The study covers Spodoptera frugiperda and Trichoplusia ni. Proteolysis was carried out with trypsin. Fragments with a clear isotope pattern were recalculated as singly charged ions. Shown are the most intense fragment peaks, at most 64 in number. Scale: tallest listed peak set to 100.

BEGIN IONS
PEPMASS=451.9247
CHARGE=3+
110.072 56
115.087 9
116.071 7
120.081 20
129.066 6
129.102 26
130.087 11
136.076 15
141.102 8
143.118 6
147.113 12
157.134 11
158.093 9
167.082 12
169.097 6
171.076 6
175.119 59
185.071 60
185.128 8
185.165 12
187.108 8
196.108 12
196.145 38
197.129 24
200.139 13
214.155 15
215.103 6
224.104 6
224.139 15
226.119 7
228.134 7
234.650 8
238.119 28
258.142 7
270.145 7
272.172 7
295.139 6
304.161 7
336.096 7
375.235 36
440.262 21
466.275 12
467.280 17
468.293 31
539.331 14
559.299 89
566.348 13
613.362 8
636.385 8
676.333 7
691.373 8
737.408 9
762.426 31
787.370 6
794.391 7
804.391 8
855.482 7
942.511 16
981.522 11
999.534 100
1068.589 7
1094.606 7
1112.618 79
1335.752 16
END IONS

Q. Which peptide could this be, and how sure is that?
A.
1. QLLGSTSARPPAR, 99%

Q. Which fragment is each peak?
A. 158.093 -> y1-NH3, 175.119 -> y1, 214.155 -> a2, 224.139 -> b2-H2O, 440.262 -> y4, 737.408 -> y7-NH3, 855.482 -> y8, 942.511 -> y9, 981.522 -> y10-H2O, 999.534 -> y10, 1094.606 -> y11-H2O, 1112.618 -> y11

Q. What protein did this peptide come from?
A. alpha-1,2-Mannosidase (LOC118277199, A0A9R0DGD9, Spodoptera frugiperda), residues 524 to 536 (shared; other genes: 1).

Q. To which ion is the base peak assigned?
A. m/z 999.534, ion y10, the last 10 residues (GSTSARPPAR), charge 1+.